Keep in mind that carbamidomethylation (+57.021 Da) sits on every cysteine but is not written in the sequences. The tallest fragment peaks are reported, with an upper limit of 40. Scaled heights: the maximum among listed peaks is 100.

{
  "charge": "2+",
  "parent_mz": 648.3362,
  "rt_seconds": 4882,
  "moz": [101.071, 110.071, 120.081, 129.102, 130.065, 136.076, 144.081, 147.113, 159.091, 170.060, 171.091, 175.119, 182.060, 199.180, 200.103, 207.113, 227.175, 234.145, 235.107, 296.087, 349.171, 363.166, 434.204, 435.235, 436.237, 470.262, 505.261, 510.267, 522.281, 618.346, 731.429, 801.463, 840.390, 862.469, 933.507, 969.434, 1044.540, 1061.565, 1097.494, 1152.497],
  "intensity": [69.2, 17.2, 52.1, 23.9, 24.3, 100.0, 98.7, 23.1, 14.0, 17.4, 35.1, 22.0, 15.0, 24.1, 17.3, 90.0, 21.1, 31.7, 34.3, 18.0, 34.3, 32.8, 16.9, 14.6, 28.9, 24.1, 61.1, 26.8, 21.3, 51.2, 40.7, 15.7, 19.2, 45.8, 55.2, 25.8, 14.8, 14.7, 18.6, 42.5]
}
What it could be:
- AYQAMILGVDSK, 0.99
Formula: C57H94N14O18S
Monoisotopic mass: 1294.6591 Da
Mass error: -1.0 ppm
Protein match: Apolipoprotein B-100 (APOB, P04114)
Protein positions: 1713-1724
Protein's organism: Homo sapiens
Observed mass: 1294.658 Da
Residues the ladder does not order: A1-Y2, G8-V9
Marked peaks: 101.07 = imm. Q | 129.10 = y_1-18 | 136.08 = imm. Y | 147.11 = y_1 | 199.18 = int(IL-28) | 200.10 = int(QA) | 207.11 = a_2 | 227.18 = int(IL) | 234.15 = y_2 | 235.11 = b_2 | 349.17 = y_3 | 363.17 = b_3 | 434.20 = b_4 | 505.26 = y_5 | 522.28 = y_10-18^2 | 618.35 = y_6 | 731.43 = y_7 | 862.47 = y_8 | 933.51 = y_9 | 1044.54 = y_10-17 | 1061.57 = y_10

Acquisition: Species: Homo sapiens. Recorded for this sample: extract: depleted plasma, basic reversed-phase peptide fraction; fraction: 2. Spectra were acquired by HCD fragmentation.